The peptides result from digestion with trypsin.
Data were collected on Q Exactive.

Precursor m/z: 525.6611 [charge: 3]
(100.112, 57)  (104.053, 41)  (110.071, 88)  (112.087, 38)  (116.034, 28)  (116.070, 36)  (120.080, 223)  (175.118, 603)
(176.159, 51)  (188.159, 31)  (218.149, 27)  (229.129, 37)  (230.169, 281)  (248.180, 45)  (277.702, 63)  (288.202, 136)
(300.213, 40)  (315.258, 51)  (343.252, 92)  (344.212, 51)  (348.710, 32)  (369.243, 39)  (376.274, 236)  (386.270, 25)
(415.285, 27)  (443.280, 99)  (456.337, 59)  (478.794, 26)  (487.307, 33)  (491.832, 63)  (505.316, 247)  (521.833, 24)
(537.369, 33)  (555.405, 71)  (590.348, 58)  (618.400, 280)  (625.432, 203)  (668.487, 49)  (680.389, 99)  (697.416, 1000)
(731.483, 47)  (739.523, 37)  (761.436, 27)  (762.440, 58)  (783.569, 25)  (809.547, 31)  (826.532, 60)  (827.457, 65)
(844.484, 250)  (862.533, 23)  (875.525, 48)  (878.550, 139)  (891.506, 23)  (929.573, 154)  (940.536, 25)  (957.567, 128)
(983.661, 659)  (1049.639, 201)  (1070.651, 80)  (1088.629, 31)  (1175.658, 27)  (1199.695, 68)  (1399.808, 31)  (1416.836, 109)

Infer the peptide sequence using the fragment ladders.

Taking the precursor at m/z 525.6611 with its charge of 3+, we get a neutral mass of 1573.961 Da.

y-ion ladder, read starting at the C-terminus, from H2O plus a proton (19.018):
y1 376.274: +357.256 = K(+229.16)
y2 505.316: +129.042 = E
y3 618.400: +113.084 = L/I
y4 731.483: +113.083 = L/I
y5 878.550: +147.067 = F
Delta (MH+ - last y): 696.42 = an unassigned stretch

Series: b; read from: N-terminus; start: a proton (1.007):
b1 386.270: +385.263 = R with the terminal +229.16
b 697.416: +311.146 = an unassigned stretch
b 844.484: +147.068 = F
b 957.567: +113.083 = L/I
b 1070.651: +113.084 = L/I
b 1199.695: +129.044 = E
Last b ion to MH+ minus water: 357.26 = K(+229.16)

Combined: (+229.16)-R[311.146]FLLEK(+229.16). These steps give only the mass of each gap. L is written for L/I.

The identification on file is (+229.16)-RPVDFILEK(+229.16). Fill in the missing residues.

311.146 Da is PVD, whose residues add up to 311.148.
The whole peptide comes to 1573.960 Da, against 1573.961 measured.

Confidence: 99%
Peaks accounted for: 697.416 -> b4; 230.169 -> whole tag; 618.400 -> y3; 844.484 -> b5; 505.316 -> y2; 376.274 -> y1; 120.080 -> imm(F); 929.573 -> a6; 878.550 -> y5; 957.567 -> b6; 680.389 -> b4-NH3; 1070.651 -> b7; 1199.695 -> b8; 827.457 -> b5-NH3; 731.483 -> y4; 112.087 -> imm(R-NH3); 487.307 -> y2-H2O; 940.536 -> b6-NH3; 386.270 -> b1